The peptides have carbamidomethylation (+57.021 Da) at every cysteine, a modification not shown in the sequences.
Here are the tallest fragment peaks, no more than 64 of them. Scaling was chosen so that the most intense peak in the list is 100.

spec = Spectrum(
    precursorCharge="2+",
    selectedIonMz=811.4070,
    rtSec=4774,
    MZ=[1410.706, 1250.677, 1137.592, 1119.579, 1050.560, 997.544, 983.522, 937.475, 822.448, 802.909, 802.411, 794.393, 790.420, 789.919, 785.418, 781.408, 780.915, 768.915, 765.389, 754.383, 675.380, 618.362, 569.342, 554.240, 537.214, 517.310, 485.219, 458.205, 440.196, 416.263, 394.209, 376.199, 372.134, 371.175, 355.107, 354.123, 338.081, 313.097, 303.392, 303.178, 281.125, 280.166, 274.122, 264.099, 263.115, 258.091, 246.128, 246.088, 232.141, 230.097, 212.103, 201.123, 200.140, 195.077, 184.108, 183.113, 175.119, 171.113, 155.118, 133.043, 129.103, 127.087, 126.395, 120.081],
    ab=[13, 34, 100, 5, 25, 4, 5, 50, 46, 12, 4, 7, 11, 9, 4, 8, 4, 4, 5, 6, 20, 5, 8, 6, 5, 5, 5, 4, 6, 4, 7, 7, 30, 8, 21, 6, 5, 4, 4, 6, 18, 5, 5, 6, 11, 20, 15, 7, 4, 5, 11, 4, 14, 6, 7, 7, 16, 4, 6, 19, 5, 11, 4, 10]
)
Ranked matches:
  NPCISIDFGTTLAGR: 99%
Theoretical neutral mass: 1620.7930 Da; Precursor mass error: +4.0 ppm; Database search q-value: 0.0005; Observed mass: 1620.799 Da; Residues whose order the peaks leave open: none
Assigned peaks:
1137.592 y11
937.475 y9
822.448 y8
1250.677 y12
372.134 b3
1050.560 y10
355.107 b3-NH3
675.380 y7
258.091 int(PC)
133.043 imm. C(cam)
175.119 y1
246.128 int(CI-CO)
1410.706 y13
212.103 b2
120.081 imm. F
371.175 int(PCI)
184.108 a2
183.113 int(IS-H2O)
303.178 y3
554.240 b5-H2O
754.383 y14²⁺
354.123 b3-H2O
195.077 b2-NH3
1119.579 y11-H2O
485.219 b4
517.310 y5
618.362 y6
230.097 int(PC-CO)
274.122 int(CI)
232.141 y2
416.263 y4
201.123 int(IS)
458.205 int(PCIS)

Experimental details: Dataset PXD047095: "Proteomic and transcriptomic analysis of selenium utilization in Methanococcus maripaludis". Sample: Methanococcus maripaludis. Conditions of this sample: strain: JJ (DSM 2067); genome: CP026606; material: cells; medium: McSe medium. The protease here was trypsin. Acquisition details: instrument Q Exactive, fragmentation HCD.